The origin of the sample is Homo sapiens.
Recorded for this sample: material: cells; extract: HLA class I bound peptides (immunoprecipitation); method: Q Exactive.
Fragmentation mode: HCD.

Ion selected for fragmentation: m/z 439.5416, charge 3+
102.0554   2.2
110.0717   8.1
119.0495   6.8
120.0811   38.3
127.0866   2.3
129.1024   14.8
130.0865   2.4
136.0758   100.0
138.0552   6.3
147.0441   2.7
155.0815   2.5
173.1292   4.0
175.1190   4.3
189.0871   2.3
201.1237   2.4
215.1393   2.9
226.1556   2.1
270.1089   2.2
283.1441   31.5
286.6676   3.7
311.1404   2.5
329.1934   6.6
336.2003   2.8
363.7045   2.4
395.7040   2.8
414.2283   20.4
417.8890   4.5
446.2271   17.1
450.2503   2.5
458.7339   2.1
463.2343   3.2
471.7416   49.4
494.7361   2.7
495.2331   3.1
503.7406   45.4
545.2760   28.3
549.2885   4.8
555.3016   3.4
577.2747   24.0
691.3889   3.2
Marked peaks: 175.1190: y1 +R; 329.1934: y3 +PG; 286.6676: y5^2 +SR; 395.7040: y7^2 +AM(+15.99); 446.2271: y8^2 +T; 503.7406: y9^2 +D; 577.2747: y10^2 +F; 311.1404: b2 +YF; 555.3016: y5-17; 363.7045: y7-64^2; 414.2283: y8-64^2; 471.7416: y9-64^2; 494.7361: y9-18^2; 545.2760: y10-64^2; 283.1441: a2; 127.0866: int PG-28; 155.0815: int PG; 120.0811: immonium F; 136.0758: immonium Y; 495.2331: y9-18^2+i
ID: YFDTAM(+15.99)SRPGR - 99%
Mods: oxidation on M6
Mass error: +3.8 ppm
Explained intensity: 83%
Cleavages seen: 7 of 10
Stretches of unproven order: A5-M6, S7-R8, P9-G10